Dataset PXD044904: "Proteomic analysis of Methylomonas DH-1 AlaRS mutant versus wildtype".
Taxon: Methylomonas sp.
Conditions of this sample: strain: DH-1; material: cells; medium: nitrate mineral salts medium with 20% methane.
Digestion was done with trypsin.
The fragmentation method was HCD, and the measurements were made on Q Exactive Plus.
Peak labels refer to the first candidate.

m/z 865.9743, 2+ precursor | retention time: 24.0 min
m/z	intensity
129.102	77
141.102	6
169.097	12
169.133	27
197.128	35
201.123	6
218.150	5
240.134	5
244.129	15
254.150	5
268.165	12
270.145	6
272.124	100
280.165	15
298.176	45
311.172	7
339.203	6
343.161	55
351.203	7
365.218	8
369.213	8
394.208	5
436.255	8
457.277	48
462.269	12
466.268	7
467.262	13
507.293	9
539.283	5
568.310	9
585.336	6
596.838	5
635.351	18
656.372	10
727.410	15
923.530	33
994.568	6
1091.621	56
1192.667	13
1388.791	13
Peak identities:
y2	218.150
y5	457.277
y6	585.336
y7	656.372
y8	727.410
y10	923.530
y10++	462.269
y11	994.568
y12	1091.621
y13	1192.667
y13++	596.838
y15	1388.791
b2	272.124
b3	343.161
b5	539.283
y2-NH3	201.123
y6-NH3	568.310
a1	129.102
a2	244.129
internal AP-CO	141.102
internal AP	169.097
internal PV-CO	169.133
internal PV	197.128
internal PAA	240.134
internal APV	268.165
internal TPA	270.145
internal PVT-H2O	280.165
internal PVT	298.176
internal PAAA	311.172
internal APVA	339.203
internal PAPV	365.218
internal APVT	369.213
internal PAPVA	436.255
internal PVTPA	466.268
internal PVAAQ	467.262
internal PAPVAA	507.293
Putative peptide: [Carbamidomethyl]-VDAPVTPAPVAAQPAAAK
Conf.: 70%
Alternative assignments: something unlisted [30%]
Neutral mass: 1729.934 Da